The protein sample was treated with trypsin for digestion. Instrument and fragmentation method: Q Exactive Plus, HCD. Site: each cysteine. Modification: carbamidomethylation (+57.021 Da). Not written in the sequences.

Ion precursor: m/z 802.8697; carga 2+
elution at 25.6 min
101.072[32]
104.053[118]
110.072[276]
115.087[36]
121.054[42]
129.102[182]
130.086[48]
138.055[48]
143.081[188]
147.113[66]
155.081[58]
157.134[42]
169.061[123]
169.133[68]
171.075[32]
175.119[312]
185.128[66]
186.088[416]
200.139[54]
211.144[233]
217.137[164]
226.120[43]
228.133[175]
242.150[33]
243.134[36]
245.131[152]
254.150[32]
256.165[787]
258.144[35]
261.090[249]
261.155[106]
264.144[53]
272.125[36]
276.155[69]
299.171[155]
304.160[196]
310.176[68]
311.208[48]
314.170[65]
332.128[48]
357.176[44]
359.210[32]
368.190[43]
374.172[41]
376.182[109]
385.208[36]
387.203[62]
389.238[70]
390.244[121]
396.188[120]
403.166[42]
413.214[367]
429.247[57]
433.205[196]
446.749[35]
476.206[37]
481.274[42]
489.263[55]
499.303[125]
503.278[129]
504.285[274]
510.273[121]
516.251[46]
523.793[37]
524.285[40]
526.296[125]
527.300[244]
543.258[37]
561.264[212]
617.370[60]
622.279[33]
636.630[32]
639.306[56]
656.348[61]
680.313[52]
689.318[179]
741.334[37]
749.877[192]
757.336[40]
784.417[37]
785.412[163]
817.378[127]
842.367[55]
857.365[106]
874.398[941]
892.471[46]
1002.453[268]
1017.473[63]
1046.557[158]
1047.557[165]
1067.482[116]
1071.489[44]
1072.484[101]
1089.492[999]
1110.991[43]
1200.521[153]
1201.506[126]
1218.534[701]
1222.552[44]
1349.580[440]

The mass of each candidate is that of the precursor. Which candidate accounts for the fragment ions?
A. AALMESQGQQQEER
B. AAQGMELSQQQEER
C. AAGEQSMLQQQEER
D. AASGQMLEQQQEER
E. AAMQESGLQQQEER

AALMESQGQQQEER, option A. Matched b and y ions per candidate: 15 for A, 7 for B, 7 for C, 7 for D and 7 for E.

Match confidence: 0.99
Ion assignments: y1 +R 175.119, y2 +E 304.160, y3 +E 433.205, y4 +Q 561.264, y5 +Q 689.318, y6 +Q 817.378, y7 +G 874.398, y8 +Q 1002.453, y9 +S 1089.492, y10 +E 1218.534, y11 +M 1349.580, b2 +AA 143.081, b3 +L 256.165, b4 +M 387.203, b5 +E 516.251, y4-H2O 543.258, y7-NH3 857.365, y9-H2O 1071.489, y10-H2O 1200.521, y10-NH3 1201.506, a2 115.087, a4 359.210, int AL-CO 157.134, int AL 185.128, int QG 186.088, int LM-CO 217.137, int LM 245.131, int ME 261.090, int LME 374.172, imm Q 101.072, imm M 104.053